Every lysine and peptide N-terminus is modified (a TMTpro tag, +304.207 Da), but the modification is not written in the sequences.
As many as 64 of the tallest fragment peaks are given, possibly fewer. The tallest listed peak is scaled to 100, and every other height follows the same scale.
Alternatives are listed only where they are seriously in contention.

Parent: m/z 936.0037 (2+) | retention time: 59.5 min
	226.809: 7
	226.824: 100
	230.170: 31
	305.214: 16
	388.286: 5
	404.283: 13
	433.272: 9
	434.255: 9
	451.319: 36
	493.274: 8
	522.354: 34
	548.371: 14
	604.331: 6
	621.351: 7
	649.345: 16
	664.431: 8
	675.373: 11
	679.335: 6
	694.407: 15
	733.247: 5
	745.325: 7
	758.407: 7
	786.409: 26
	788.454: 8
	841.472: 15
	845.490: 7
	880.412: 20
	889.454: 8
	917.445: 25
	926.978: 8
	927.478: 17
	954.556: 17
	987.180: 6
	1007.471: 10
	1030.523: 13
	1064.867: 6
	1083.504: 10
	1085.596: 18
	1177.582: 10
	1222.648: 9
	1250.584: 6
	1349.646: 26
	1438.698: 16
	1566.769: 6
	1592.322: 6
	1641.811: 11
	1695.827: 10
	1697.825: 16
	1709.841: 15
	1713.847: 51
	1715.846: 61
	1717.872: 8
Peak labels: [(305.21, "whole tag"), (434.26, "b1"), (451.32, "y1"), (522.35, "y2"), (621.35, "a3"), (649.35, "b3"), (694.41, "y4"), (758.41, "a4"), (786.41, "b4"), (841.47, "y5"), (889.45, "a5"), (917.45, "b5"), (927.48, "p-NH3 2+"), (954.56, "y6"), (1030.52, "b6"), (1085.60, "y7"), (1222.65, "y8"), (1349.65, "b9")]
Possible peptides:
* ENTHMLFGDAK: 99%
Chemical formula: C70[13C]14H133N17[15N]4O24S; Calculated mass: 1869.9904 Da; Mass error: +1.3 ppm; Explained intensity: 37%; Measured neutral mass: 1869.993 Da

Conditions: The enzyme used for digestion was trypsin. What were the spectra measured on? Orbitrap Fusion Lumos.